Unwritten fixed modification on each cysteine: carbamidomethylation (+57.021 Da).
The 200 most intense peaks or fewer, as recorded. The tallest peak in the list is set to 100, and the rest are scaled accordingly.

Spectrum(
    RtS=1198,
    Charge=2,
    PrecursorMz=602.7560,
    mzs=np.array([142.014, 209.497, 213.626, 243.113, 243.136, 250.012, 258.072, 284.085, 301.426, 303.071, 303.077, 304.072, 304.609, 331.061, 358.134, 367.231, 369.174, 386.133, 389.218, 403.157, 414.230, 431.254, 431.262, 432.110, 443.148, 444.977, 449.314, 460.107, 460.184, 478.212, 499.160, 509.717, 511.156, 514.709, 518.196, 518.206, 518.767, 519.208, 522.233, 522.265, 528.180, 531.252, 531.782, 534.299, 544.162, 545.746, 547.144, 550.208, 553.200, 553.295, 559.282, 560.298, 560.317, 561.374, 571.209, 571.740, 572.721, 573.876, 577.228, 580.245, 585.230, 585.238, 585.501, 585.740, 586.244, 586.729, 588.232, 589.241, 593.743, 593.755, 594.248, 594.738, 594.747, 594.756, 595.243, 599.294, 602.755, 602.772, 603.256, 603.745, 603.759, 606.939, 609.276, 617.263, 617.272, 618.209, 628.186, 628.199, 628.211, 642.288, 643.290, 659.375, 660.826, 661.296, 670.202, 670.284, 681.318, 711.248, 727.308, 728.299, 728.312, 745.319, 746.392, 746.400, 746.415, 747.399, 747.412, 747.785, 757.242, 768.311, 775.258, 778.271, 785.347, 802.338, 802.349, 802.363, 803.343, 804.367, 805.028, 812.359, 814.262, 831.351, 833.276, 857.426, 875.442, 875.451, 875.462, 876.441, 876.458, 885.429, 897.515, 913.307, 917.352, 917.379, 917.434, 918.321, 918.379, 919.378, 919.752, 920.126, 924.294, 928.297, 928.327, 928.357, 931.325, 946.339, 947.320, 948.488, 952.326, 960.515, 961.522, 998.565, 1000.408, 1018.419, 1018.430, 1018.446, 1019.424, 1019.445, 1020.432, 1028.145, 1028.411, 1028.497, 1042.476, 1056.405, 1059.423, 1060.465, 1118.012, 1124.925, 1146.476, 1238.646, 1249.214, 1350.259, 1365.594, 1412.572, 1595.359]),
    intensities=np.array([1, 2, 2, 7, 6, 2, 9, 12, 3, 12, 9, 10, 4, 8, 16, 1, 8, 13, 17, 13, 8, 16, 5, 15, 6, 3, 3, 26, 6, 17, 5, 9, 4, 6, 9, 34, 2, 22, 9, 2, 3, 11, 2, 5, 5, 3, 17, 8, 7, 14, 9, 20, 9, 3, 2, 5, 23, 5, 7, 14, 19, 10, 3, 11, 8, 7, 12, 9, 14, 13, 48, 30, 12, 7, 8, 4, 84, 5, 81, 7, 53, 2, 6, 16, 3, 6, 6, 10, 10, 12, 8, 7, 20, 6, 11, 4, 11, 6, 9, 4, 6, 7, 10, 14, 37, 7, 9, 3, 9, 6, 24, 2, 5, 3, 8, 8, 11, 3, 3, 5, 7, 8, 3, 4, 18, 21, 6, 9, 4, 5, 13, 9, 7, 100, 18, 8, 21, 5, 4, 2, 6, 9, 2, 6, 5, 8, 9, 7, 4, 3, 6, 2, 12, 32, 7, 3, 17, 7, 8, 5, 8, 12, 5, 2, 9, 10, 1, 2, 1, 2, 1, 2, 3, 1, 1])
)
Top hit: WTDGQVY(ph)GAK - almost certain
PTMs: phosphorylation on Y7 | Bonds covered: 6 of 9 | Organism: Homo sapiens | Neutral mass: 1203.497 Da
Annotated peaks: b_3 (403.157) | b_4 (460.184) | y_9 2+ (509.717) | y_4 (518.206) | y_4 isotope (519.208) | int. GQVY(ph) (528.180) | b_5-NH3 (571.209) | b_5 (588.232) | b_5 isotope (589.241) | precursor-H2O 2+ (593.755) | precursor-NH3 2+ (594.248) | precursor-NH3 2+ isotope (594.747) | precursor-NH3 2+ 2nd isotope (595.243) | precursor 2+ (602.755) | precursor 2+ isotope (603.256) | precursor 2+ 2nd isotope (603.759) | y_5 (617.263) | b_6-NH3 (670.284) | y_6-NH3 (728.299) | y_6 (745.319) | y_7 (802.349) | b_7-NH3 (913.307) | y_8 (917.379) | y_8 isotope (918.379) | y_8 2nd isotope (919.378) | y_9-H2O (1000.408) | y_9 (1018.419) | y_9 isotope (1019.424) | y_9 2nd isotope (1020.432)

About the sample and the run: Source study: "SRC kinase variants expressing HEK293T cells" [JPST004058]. Origin (species): Homo sapiens. Sample details: strain: HEK293T; material: cell lysate; extract: TiO2 phosphopeptide enrichment. For digestion, trypsin was used.